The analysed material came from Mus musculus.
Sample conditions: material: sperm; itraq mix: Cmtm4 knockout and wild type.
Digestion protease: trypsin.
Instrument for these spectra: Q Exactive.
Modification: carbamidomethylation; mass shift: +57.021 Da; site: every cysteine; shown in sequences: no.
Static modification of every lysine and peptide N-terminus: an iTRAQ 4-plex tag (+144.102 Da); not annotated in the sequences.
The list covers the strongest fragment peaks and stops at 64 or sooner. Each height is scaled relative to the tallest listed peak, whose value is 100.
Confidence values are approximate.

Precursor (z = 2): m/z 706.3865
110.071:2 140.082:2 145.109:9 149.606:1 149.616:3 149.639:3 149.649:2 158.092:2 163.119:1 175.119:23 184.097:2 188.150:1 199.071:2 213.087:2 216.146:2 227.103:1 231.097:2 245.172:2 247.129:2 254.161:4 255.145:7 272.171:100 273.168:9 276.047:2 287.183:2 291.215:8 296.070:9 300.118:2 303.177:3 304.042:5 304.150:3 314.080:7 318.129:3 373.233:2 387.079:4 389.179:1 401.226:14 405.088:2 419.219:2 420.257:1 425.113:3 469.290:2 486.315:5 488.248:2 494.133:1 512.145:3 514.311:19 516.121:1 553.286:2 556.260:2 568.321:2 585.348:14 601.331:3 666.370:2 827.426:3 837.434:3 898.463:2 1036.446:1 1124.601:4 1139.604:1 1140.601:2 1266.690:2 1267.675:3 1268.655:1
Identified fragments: 175.12 (y1 +R), 272.17 (y2 +P), 601.33 (y5 +TLD), 827.43 (y7 +PE), 898.46 (y8 +A), 1139.60 (y10 +QL), 273.17 (b1 +Q), 401.23 (b2 +Q), 514.31 (b3 +L), 585.35 (b4 +A), 1140.60 (b9), 158.09 (y1-NH3), 254.16 (y2-H2O), 255.15 (y2-NH3), 568.32 (b4-NH3), 245.17 (a1), 373.23 (a2), 486.32 (a3), 213.09 (internal-DP), 227.10 (internal-PE), 231.10 (internal-ET), 556.26 (internal-PETLD), 145.11 (cleaved tag)
Suggested sequence: QQLAPETLDPR (prob. 99%)
Modifications: only the fixed ones
Elemental formula: C58[13C]3H102N17[15N]O20
Explained intensity: 68%
Neutral mass: 1410.758 Da